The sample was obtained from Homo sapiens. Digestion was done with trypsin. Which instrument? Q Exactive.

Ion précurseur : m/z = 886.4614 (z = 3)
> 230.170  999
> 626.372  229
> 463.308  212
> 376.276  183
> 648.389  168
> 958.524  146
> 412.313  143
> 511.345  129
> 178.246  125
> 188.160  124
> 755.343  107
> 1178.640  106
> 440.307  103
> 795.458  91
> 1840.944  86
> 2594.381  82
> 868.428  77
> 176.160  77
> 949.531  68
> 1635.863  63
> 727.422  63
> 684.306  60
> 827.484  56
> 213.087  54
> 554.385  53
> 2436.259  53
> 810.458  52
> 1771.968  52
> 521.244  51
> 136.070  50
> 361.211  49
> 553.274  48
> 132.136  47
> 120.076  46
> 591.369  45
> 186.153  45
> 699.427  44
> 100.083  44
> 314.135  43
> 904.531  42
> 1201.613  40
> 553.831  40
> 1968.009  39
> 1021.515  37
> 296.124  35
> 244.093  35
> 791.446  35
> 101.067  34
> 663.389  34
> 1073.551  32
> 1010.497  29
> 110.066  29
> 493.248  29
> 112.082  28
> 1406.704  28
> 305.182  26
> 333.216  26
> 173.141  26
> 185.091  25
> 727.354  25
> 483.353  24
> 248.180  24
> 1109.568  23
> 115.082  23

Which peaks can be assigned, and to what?
376.28 y(1), 463.31 y(2), 591.37 y(3), 648.39 y(4), 795.46 y(5), 958.52 y(6), 1073.55 y(7), 1201.61 y(8), 440.31 b(2), 511.35 b(3), 626.37 b(4), 727.42 b(5), 1968.01 y(15)-CH4SO, 810.46 b(6)-CH4SO, 1178.64 b(9)-CH4SO, 1635.86 b(13)-CH4SO, 412.31 a(2), 483.35 a(3), 699.43 a(5), 296.12 internal PDT-H2O, 314.14 internal PDT, 230.17 intact tag

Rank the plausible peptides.
(tmt)-PLADTM(ox)RPDTLQDYFGQSK(tmt) (prob. 0.95) or (tmt)-PLADTMRP(ox)DTLQDYFGQSK(tmt) (prob. 0.05)